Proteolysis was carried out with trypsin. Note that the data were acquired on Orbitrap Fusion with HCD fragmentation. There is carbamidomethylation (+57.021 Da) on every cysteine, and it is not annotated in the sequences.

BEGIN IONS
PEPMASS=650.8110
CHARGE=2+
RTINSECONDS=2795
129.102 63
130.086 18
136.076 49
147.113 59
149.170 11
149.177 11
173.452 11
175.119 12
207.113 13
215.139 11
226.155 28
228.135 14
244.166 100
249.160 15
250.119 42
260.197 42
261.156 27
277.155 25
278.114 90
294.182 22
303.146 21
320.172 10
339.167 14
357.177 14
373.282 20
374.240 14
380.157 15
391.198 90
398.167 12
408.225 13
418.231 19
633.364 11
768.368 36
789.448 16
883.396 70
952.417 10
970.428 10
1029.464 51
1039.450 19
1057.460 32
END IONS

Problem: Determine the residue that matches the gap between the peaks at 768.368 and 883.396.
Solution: The gap comes to 115.028. The residue that fits is aspartate (D), residue mass 115.027.

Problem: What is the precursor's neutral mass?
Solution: Take the m/z, subtract 1.00728, multiply what remains by 2, and you get 1299.607 Da.

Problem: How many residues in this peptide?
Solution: It contains 11 residues.

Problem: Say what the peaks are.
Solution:
* 129.102 = y1-H2O
* 130.086 = y1-NH3
* 136.076 = imm. Y
* 147.113 = y1
* 226.155 = y2-H2O
* 244.166 = y2
* 303.146 = b2-NH3
* 320.172 = b2
* 418.231 = y4
* 768.368 = b6
* 883.396 = b7
* 952.417 = b8-H2O
* 970.428 = b8
* 1029.464 = a9
* 1039.450 = b9-H2O
* 1057.460 = b9

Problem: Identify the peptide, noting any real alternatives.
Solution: {"YRYGLDDSSPK": 0.99}

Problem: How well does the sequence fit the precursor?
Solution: A theoretical m/z of 650.8120 puts the error at -1.6 ppm.

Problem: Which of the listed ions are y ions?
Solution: y1, y2 and y4.